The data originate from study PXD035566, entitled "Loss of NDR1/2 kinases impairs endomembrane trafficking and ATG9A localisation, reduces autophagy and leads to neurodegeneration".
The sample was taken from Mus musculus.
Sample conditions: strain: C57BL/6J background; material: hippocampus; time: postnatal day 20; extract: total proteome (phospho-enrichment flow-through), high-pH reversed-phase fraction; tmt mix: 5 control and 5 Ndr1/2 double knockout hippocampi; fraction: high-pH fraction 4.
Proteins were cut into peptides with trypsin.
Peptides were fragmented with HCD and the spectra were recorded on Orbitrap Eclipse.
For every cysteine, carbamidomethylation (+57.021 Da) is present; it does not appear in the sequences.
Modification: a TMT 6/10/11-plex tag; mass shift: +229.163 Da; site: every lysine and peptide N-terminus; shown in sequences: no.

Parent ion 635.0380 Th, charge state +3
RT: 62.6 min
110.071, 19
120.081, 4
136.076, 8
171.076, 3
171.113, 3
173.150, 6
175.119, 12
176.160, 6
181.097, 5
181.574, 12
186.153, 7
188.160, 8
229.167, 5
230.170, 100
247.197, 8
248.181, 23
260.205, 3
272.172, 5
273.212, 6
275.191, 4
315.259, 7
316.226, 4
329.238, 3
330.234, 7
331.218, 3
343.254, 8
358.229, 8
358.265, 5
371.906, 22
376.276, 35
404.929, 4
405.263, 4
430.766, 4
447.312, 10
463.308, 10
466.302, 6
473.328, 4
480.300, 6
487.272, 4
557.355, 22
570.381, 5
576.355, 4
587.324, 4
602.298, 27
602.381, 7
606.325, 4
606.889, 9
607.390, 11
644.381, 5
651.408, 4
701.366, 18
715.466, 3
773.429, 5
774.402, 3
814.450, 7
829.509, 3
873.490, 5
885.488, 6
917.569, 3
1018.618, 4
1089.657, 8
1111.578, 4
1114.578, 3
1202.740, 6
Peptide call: QEDVIATANLSRK - 99%
Mods: only the fixed ones
Precursor error: -1.0 ppm
Matched intensity: 44%
Bonds covered: 8 of 12
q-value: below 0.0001
Protein's organism: Mus musculus
Neutral mass: 1902.092 Da
Residues the ladder does not order: A8-R12
Labelled peaks: 230.170 is tag ion, 330.234 is a1, 358.229 is b1, 358.265 is y1-H2O, 376.276 is y1, 487.272 is b2, 602.298 is b3, 602.381 is y3-NH3, 651.408 is y10 2+, 701.366 is b4, 715.466 is y4-NH3, 814.450 is b5, 829.509 is y5-NH3, 885.488 is b6, 917.569 is y6, 1018.618 is y7, 1089.657 is y8, 1202.740 is y9